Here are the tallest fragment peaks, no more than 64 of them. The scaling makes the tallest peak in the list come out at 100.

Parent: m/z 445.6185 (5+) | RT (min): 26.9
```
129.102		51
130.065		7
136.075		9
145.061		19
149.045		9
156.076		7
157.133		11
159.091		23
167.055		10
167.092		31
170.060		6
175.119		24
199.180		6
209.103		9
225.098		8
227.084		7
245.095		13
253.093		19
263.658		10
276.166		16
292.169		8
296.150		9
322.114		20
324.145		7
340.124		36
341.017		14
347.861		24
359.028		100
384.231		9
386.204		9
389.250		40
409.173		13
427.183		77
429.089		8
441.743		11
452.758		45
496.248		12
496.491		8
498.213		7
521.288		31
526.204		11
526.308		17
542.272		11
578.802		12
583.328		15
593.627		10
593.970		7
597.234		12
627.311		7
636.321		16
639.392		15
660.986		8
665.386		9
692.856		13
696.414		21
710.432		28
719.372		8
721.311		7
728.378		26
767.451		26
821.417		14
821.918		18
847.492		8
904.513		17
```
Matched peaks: 145.061: b2; 159.091: imm(W); 175.119: y1; 276.166: y2; 292.169: y4++; 322.114: internal SDH-H2O; 340.124: internal SDH; 347.861: y8+++; 384.231: y6++; 386.204: y9+++; 389.250: y3; 452.758: y7++; 521.288: y8++; 526.204: internal SDHW; 578.802: y9++; 583.328: y4; 593.627: y14+++; 627.311: y10-H2O++; 636.321: y10++; 660.986: y16+++; 692.856: y11++; 696.414: y5; 719.372: y12-H2O++; 728.378: y12++; 767.451: y6; 821.417: y13++; 821.918: y13++ 13C; 904.513: y7
Sequence: SGVSDHWALDDHHALH[+57.0215]LTR, 55%; alternatively SGVSDHWALDDHH[+57.0215]ALHLTR, 15%; alternatively another sequence or form, 30%
Localization is not certain.
Observed mass: 2223.056 Da

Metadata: Sample source (organism): Homo sapiens. Recorded for this sample: strain: Flp-In 293 T-REx; material: cells; genotype: BirA*-GR3KR SUMOylation-deficient glucocorticoid receptor (K277,293,703R), tetracycline-inducible; treatment: vehicle (ethanol); time: 6 h; extract: Strep-Tactin biotin pull-down. The enzyme used for digestion was trypsin. Setup: LTQ Orbitrap Elite, HCD.